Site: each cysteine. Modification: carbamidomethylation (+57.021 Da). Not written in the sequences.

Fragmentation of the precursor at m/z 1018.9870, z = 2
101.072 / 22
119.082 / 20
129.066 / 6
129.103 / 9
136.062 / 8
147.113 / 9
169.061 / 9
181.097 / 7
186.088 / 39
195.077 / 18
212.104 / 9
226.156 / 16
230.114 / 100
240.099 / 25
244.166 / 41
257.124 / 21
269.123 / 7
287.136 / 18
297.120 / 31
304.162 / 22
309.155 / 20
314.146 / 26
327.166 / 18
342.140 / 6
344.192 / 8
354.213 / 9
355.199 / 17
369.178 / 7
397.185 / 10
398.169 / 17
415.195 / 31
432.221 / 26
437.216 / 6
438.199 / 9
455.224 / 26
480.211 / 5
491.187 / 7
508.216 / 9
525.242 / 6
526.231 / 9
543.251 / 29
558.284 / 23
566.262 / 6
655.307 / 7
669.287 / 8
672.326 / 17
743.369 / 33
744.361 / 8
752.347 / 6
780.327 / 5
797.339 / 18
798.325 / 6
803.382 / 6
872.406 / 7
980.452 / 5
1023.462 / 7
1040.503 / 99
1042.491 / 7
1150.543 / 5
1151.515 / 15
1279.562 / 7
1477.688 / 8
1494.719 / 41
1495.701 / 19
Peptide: TQGQQPTQQPAEANGEQPK (confidence 0.99)
Formula: C83H133N27O33
Calculated monoisotopic mass: 2035.9559 Da
Matched intensity: 70%
Backbone bonds with an ion: 11 of 18
Neutral mass: 2035.959 Da
Residues whose order the peaks leave open: T1-Q2, P6-Q9, P10-A11, G15-Q17
Peak labels: {"101.072": "Imm-Q", "129.103": "y1-H2O", "147.113": "y1", "186.088": "QG internal", "212.104": "b2-H2O", "226.156": "y2-H2O", "230.114": "b2", "244.166": "y2", "257.124": "QQ internal", "269.123": "b3-H2O", "287.136": "b3", "309.155": "QPT-H2O internal", "314.146": "QGQ internal", "327.166": "QPT internal", "354.213": "y3-H2O", "355.199": "y3-NH3", "369.178": "PAEA internal", "397.185": "b4-H2O", "398.169": "b4-NH3", "415.195": "b4", "455.224": "QQPT internal", "525.242": "b5-H2O", "526.231": "b5-NH3", "543.251": "b5", "558.284": "y5", "655.307": "y6-NH3", "672.326": "y6", "743.369": "y7", "803.382": "y15-NH3^2+", "872.406": "y8", "980.452": "b9-NH3", "1040.503": "y10", "1150.543": "y11-H2O", "1477.688": "y14-NH3", "1494.719": "y14"}

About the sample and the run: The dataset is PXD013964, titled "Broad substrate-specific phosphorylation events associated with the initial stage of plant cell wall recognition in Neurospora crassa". This sample is of Neurospora crassa origin. Sample details: strain: FGSC 2489; genotype: wild type; medium: Vogel's salts, pre-grown on 2% sucrose; treatment: cellobiose; dose: 0.5%; time: 2 minute. Peptides were generated by digestion with trypsin. Acquired on Q Exactive.